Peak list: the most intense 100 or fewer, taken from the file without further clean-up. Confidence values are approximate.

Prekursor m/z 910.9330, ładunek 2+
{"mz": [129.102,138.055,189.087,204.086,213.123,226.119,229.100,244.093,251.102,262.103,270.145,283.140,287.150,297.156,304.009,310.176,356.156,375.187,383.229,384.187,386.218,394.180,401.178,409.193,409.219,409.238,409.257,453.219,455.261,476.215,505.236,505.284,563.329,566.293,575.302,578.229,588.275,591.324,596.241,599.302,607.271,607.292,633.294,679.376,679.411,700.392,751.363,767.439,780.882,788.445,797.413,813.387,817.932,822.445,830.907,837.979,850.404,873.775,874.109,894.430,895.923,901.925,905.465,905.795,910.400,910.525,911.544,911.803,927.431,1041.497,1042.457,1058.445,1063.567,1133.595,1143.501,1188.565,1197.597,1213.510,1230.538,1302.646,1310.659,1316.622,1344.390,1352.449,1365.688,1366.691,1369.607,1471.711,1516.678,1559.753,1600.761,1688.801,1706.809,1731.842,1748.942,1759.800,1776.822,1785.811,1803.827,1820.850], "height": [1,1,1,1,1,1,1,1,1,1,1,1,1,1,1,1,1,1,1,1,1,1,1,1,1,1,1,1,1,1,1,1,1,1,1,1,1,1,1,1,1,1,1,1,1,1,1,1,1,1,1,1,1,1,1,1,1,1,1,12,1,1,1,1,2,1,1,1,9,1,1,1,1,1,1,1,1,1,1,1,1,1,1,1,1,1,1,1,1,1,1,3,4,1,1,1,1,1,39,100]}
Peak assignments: 262.103 is y2 +EN; 505.236 is y4 +SR; 633.294 is y5 +Q; 927.431 is y7 +FF; 1042.457 is y8 +D; 1143.501 is y9 +T; 1230.538 is y10 +S; 189.087 is b2 +ST; 591.324 is b5 +VFR; 894.430 is b8 +STD; 1041.497 is b9 +F; 1188.565 is b10 +F; 1316.622 is b11 +Q; 1559.753 is b13 +SR; 1688.801 is b14 +E; 244.093 is y2-H2O; 401.178 is y3-NH3; 1213.510 is y10-NH3; 607.271 is y10-NH3++; 1369.607 is y11-NH3; 1516.678 is y12-NH3; 270.145 is b3-H2O; 563.329 is a5; 901.925 is parent-H2O++; 1820.850 is parent
Hits:
#1 STVFRSTDFFQSREN | 0.60
Neutral mass: 1819.851 Da

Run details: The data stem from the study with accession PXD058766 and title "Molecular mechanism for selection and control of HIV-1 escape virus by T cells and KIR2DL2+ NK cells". Organisms in this study: Homo sapiens and Human immunodeficiency virus 1. Conditions of this sample: strain: CD4.221-C*12:02; material: B lymphoblastoid cells; treatment: HIV-1 NL4-3 PolV472A infection; genotype: virus Pol V472A mutant; time: 3 days post infection; extract: HLA class I peptides (W6/32 immunoprecipitation); fraction: odd fraction pool. Which protease was used? None; the peptides were measured undigested. Spectrometer: Q Exactive HF.